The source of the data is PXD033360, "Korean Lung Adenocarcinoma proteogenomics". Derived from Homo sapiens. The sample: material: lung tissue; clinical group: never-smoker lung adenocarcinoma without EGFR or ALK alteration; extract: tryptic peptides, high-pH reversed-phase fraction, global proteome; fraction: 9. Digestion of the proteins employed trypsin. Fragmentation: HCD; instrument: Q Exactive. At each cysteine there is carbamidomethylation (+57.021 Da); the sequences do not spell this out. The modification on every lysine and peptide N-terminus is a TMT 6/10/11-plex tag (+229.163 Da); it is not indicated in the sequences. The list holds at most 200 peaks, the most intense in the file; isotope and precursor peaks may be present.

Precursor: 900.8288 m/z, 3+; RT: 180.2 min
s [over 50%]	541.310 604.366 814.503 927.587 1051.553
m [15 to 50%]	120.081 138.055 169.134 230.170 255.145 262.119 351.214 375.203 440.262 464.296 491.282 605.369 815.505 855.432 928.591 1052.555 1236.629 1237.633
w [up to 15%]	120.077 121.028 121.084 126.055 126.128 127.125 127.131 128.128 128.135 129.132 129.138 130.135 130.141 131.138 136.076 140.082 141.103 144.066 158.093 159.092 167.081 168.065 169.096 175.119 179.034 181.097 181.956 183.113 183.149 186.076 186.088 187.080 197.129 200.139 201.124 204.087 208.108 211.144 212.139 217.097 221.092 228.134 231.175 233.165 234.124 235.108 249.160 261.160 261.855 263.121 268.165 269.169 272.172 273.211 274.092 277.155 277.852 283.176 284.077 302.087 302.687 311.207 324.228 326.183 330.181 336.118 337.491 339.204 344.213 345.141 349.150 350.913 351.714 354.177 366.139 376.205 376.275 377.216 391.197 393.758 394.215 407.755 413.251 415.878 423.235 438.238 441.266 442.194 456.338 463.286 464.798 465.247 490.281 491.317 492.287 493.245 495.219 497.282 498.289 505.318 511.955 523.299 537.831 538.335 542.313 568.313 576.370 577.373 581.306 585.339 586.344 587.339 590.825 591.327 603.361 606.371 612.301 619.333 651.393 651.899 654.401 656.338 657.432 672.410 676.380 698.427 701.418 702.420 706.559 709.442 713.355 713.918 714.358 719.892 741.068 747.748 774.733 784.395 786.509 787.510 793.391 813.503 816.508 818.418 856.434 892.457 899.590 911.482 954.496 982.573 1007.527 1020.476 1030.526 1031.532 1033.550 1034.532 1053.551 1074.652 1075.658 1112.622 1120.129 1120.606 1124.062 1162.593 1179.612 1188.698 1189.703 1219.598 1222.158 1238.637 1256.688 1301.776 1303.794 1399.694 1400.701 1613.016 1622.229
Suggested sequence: NFLPILFNLYGQPVAAGDTPAPR
Confidence in the match: 99%
Could also be: n/a
Modified residues: only the fixed ones | Molecular formula: C124[13C]4H195N30[15N]O33 | Theoretical neutral mass: 2699.4638 Da | Backbone bonds with an ion: 21 of 22 | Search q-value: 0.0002 | From protein: RRP12-like protein (RRP12, Q5JTH9) | Taxon: Homo sapiens | Measured neutral mass: 2699.465 Da | Order taken from the database: P20-A21
Peak identities: 604.366 b3+, 814.503 b5+, 1051.553 y11+, 541.310 y5+, 927.587 b6+, 491.282 b2+, 1052.555 y11+ iso1, 120.081 imm. F, 815.505 b5+ iso1, 855.432 y9+, 928.591 b6+ iso1, 1236.629 y13+, 605.369 b3+ iso1, 230.170 intact tag, 169.134 int PV-CO, 375.203 int LFN, 440.262 y4+, 255.145 y2-NH3+, 1237.633 y13+ iso1, 262.119 int FN, 1074.652 b7+, 136.076 imm. Y, 463.286 a2+, 701.418 b4+, 344.213 b1+, 1188.698 b8+, 786.509 a5+, 1399.694 y14+, 542.313 y5+ iso1, 1189.703 b8+ iso1, 1400.701 y14+ iso1, 784.395 y8+, 713.355 y7+, 272.172 y2+, 576.370 a3+, 268.165 int PVA, 856.434 y9+ iso1, 492.287 b2+ iso1, 197.129 int PV, 954.496 y10+, 183.149 int LP-CO, 175.119 y1+, 249.160 int LY-CO, 129.138 tag reporter, 128.135 tag reporter, 211.144 int LP, 130.141 tag reporter, 261.160 int FL, 423.235 y4-NH3+, 233.165 int FL-CO, 324.228 int LPI, 129.132 tag reporter, 1179.612 y12+, 127.131 tag reporter, 899.590 a6+, 1075.658 b7+ iso1, 131.138 tag reporter, 126.128 tag reporter, 228.134 int NL, 200.139 int NL-CO, 816.508 b5+ iso2, 585.339 int PILFN, 1219.598 y13-NH3+, 787.510 a5+ iso1, 349.150 int YGQ, 702.420 b4+ iso1, 523.299 y5-H2O+, 221.092 int YG, 1033.550 y11-H2O+, 1053.551 y11+ iso2, 277.155 int LY, 586.344 int PILFN iso1, 441.266 y4+ iso1, 1034.532 y11-NH3+, 391.197 int NLY, 269.169 int PVA iso1, 714.358 y7+ iso1, 263.121 int FN iso1, 130.135 tag reporter, 128.128 tag reporter, 606.371 b3+ iso2, 581.306 y12-H2O++, 1301.776 b9+, 577.373 a3+ iso1, 326.183 y3-NH3+, 587.339 b3-NH3+, 127.125 tag reporter, 339.204 int PVAA, 345.141 int AGDT, 1162.593 y12-NH3+, 698.427 int PILFNL, 1238.637 y13+ iso2, 158.093 y1-NH3+, 656.338 y6+, 234.124 int FN-CO, 376.205 int LFN iso1, 186.088 int GQ, 169.096 int PA, 231.175 intact tag iso1, 141.103 int PA-CO, 121.084 imm. F iso1